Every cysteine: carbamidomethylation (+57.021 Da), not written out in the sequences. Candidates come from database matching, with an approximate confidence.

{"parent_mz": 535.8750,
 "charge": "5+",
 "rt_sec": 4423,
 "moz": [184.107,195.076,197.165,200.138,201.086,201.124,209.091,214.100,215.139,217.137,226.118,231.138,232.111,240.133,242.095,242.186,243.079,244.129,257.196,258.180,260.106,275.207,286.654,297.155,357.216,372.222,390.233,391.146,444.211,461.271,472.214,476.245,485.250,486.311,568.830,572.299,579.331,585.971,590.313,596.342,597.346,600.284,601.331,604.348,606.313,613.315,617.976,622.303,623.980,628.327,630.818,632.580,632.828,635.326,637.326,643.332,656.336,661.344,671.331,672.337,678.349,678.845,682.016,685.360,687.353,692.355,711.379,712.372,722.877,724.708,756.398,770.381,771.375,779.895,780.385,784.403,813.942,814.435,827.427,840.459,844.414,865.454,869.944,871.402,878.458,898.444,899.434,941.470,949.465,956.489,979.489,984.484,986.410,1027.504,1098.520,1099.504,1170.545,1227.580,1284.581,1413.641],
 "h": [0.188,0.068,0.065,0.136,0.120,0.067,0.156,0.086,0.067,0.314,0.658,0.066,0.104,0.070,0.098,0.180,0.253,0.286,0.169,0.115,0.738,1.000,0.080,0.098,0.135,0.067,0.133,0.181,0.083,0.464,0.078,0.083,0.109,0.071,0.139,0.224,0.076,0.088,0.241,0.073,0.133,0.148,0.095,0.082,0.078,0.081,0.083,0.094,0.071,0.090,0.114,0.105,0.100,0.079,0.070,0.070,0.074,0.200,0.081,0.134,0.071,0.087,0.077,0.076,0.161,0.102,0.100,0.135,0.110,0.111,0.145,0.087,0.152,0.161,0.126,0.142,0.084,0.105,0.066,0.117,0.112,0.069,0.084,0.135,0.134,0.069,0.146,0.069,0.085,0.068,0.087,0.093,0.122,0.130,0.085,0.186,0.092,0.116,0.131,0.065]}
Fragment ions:
m/z 275.207: y2 +KK
m/z 390.233: y3 +D
m/z 461.271: y4 +A
m/z 231.138: y4²⁺
m/z 590.313: y5 +E
m/z 661.344: y6 +A
m/z 630.818: y11²⁺
m/z 687.353: y12²⁺ +I
m/z 722.877: y13²⁺ +A
m/z 779.895: y14²⁺ +N
m/z 844.414: y15²⁺ +E
m/z 682.016: y18³⁺ +LDK
m/z 724.708: y19³⁺ +K
m/z 260.106: b2 +MQ
m/z 391.146: b3 +M
m/z 672.337: b17³⁺
m/z 257.196: y2-H2O
m/z 258.180: y2-NH3
m/z 372.222: y3-H2O
m/z 572.299: y5-H2O
m/z 286.654: y5-H2O²⁺
m/z 643.332: y6-H2O
m/z 622.303: y11-NH3²⁺
m/z 678.349: y12-H2O²⁺
m/z 678.845: y12-NH3²⁺
m/z 771.375: y14-NH3²⁺
m/z 242.095: b2-H2O
m/z 243.079: b2-NH3
m/z 232.111: a2
m/z 444.211: internal EADK
m/z 472.214: internal DRAE
m/z 486.311: internal MLKL
Assignment: MQMLKLDKENAIDRAEQAEADKK (tentative) or MQMLKLDKENALDRAEQAEADKK (tentative)
These differ only by I and L, which have the same mass.

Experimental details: Sample from Homo sapiens. Sample details: material: colon mucosa biopsy; clinical group: rheumatoid arthritis, gastrointestinal healthy; method: label-free LC-MS/MS, Q Exactive Plus, positive DDA. enzyme=trypsin. The peptide ions were fragmented by HCD.